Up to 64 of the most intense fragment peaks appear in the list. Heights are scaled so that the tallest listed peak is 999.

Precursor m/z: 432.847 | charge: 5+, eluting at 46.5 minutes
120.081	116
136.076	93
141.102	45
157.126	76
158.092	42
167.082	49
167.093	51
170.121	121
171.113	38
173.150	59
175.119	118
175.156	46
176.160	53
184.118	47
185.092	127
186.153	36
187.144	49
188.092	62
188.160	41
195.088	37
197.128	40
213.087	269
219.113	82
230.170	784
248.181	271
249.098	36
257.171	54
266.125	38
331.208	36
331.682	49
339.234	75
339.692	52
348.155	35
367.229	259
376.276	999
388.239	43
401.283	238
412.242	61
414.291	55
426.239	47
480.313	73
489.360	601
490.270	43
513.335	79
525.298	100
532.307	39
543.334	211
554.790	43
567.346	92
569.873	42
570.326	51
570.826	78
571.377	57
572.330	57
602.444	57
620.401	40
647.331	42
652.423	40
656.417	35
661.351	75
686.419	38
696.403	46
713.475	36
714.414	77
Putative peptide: [TMT6plex]-HISFHQEQGHQLLK[TMT6plex] (high)
Mods: a TMT 6/10/11-plex tag on the N-terminus and a TMT 6/10/11-plex tag on K14
Monoisotopic mass: 2159.2006 Da
Intensity explained: 51%
Bond coverage: 11 of 13
Order not shown by the fragments: Q8-G9, H10-Q11
Assigned peaks:
376.276	y1
230.170	whole tag
489.360	y2
367.229	b1
120.081	F immonium
567.346	b3
714.414	b4
339.234	a1
480.313	b2
602.444	y3
184.118	b1++
426.239	b5++
696.403	b4-H2O
490.270	b6++
554.790	b7++
647.331	b9++
686.419	a4
713.475	y4-NH3

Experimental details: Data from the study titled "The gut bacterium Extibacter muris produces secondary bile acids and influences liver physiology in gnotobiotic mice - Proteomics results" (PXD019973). Taxonomy: Mus musculus. Liver lysed in urea/CHAPS buffer, desalted, TMT-10-plex labelled; nano-UPLC (C18, 150 min gradient) on Q Exactive HF; search against mouse UniProt in ProteomeDiscoverer 2.2. Recorded for this sample: material: liver. The proteins had been digested by trypsin. The measurements were made on Q Exactive HF.